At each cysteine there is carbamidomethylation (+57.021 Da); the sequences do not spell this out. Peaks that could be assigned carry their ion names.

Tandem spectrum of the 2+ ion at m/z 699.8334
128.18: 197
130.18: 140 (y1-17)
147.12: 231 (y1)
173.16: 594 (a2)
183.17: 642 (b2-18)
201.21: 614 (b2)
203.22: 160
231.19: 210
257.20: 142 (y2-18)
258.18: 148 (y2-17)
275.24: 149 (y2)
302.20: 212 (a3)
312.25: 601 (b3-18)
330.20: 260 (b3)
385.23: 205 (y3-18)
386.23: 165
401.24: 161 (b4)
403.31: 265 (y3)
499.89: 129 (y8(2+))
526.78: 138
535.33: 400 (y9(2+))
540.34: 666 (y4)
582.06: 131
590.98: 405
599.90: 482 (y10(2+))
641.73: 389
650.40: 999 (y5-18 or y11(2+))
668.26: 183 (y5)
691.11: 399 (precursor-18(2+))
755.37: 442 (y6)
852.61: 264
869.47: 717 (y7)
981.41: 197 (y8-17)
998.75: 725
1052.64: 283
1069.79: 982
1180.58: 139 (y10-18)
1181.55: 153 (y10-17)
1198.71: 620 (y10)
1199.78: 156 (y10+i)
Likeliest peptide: VTEAENSQHQQK - 99%
Molecular formula: C56H91N19O23
Theoretical neutral mass: 1397.6535 Da
Explained intensity: 71%
Backbone bonds with an ion: 10 of 11
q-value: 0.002
Protein's organism: Homo sapiens
Precursor neutral mass: 1397.652 Da
Stretches of unproven order: V1-T2

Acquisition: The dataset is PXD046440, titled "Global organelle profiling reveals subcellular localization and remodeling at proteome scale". The study covers Homo sapiens and Human coronavirus OC43. Sample details: strain: HEK293; material: cells. Proteolysis: trypsin. The fragmentation method was HCD, and the measurements were made on Orbitrap Fusion Lumos. Fragment tolerance: 0.5 m/z.